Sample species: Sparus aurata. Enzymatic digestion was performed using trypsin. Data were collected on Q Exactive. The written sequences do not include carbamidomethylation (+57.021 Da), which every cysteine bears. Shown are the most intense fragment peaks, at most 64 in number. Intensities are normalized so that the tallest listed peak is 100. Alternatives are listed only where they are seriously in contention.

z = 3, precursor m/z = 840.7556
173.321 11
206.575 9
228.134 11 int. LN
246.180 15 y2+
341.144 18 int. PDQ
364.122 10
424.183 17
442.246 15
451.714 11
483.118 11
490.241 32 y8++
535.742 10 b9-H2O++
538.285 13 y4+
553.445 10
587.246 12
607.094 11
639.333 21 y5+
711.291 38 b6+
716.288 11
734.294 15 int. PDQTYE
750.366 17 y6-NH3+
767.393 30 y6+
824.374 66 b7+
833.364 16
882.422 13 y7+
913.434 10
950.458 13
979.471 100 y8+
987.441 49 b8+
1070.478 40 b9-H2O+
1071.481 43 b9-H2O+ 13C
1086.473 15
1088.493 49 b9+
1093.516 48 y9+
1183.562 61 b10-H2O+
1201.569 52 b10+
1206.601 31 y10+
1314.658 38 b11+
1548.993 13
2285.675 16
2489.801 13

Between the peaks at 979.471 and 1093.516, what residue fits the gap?
Here the gap is 114.045, a match for asparagine (N) with its residue mass of 114.043.

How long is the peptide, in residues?
Length: 21 residues.

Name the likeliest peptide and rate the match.
DDELTHIYTLILNPDQTYEVK
Posterior probability: 0.99

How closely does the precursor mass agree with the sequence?
Expected m/z 840.7550; deviation +0.7 ppm.

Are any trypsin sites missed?
Count: 0.